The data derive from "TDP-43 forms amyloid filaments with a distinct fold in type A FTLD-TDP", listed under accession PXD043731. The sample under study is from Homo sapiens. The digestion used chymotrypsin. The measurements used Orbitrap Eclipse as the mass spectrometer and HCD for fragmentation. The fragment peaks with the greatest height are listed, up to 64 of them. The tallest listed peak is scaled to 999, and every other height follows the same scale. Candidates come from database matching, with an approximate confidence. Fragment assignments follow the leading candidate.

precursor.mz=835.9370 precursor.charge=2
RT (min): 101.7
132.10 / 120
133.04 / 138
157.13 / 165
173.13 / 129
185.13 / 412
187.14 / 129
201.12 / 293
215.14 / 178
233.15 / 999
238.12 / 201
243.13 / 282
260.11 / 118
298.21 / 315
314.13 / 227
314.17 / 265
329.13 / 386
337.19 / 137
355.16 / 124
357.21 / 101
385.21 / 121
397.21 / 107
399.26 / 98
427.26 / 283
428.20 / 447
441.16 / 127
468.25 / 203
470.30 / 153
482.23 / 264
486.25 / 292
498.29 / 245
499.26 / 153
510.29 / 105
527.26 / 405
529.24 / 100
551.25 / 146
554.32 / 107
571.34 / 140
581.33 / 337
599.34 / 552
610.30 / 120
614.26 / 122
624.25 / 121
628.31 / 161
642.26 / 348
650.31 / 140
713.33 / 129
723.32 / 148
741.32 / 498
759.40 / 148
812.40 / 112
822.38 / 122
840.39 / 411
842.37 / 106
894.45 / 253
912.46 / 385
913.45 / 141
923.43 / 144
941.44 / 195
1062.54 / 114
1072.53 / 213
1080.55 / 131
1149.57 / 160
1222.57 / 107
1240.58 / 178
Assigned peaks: y1 +L 132.10 | y2 +T 233.15 | y7 759.40 | y10 +PDT 1072.53 | b2 +AL 185.13 | b3 +L 298.21 | b4 +E 427.26 | b5 +A 498.29 | b6 +T 599.34 | b9 +PDT 912.46 | b11 +PA 1080.55 | b12 +C[+57.0215] 1240.58 | y2-H2O 215.14 | b6-H2O 581.33 | b9-H2O 894.45 | b11-H2O 1062.54 | b12-H2O 1222.57 | a2 157.13 | a4 399.26 | a5 470.30 | a6 571.34 | int TPD 314.13 | int LEA 314.17 | int PAC[+57.0215] 329.13 | int PAC[+57.0215]V 428.20 | int PDTPA 482.23 | int PAC[+57.0215]VV 527.26 | int PAC[+57.0215]VVT 628.31 | int PDTPAC[+57.0215] 642.26 | imm(C(cam)) 133.04
Best match: ALLEATPDTPAC[+57.0215]VVTL
Conf.: 99%
Other possibilities: none found
Chemical formula: C73H123N17O25S | Intensity explained: 59% | Bonds covered: 10 of 15 | Source protein: ATP-dependent 6-phosphofructokinase, liver type (PFKL, P17858) | Position in protein: 323-338 | Taxon: Homo sapiens | Precursor neutral mass: 1669.859 Da